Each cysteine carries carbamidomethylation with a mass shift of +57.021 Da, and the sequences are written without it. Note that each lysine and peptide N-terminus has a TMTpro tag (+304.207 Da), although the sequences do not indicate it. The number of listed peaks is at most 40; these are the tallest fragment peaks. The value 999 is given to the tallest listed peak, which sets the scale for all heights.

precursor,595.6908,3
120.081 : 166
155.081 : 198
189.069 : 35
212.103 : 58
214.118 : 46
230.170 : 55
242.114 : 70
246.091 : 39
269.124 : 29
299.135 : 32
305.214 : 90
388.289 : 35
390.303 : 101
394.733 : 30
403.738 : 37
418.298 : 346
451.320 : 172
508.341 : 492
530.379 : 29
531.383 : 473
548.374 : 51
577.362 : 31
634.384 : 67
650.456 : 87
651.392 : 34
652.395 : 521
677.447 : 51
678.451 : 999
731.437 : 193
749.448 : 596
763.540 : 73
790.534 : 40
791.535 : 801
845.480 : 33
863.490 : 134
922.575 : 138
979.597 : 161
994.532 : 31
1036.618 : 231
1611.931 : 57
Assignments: y1 (451.320); y2 (508.341); y4 (652.395); y5 (749.448); y6++ (403.738); y7 (863.490); y8 (994.532); b1 (418.298); b2 (531.383); b3 (678.451); b4 (791.535); b5 (922.575); b6 (979.597); b7 (1036.618); y3-H2O (577.362); y4-H2O (634.384); y5-H2O (731.437); y6-H2O++ (394.733); y7-H2O (845.480); a1 (390.303); a3 (650.456); a4 (763.540); internal GP (155.081); internal MG (189.069); internal GGP (212.103); internal PGS (242.114); internal MGG (246.091); internal GGPG (269.124); internal GPGS (299.135); F immonium (120.081); cleaved tag (305.214)
Proposed sequence: IIFLMGGPGSGK (0.99)
Monoisotopic mass: 1784.0516 Da
Matched intensity: 94%
Bond coverage: 10 of 11
Protein match: Adenylate kinase 5 (Ak5, A0A8I6GL77)
Observed mass: 1784.051 Da

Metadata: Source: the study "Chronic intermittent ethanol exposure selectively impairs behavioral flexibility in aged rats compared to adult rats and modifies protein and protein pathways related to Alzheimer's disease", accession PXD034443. Organism: Rattus norvegicus. Recorded for this sample: material: hippocampus; time: young adult (8 weeks old at start); tmt mix: ethanol gavage and water gavage rats; fraction: 9. Digestion: trypsin. The mass spectrometer was Q Exactive HF.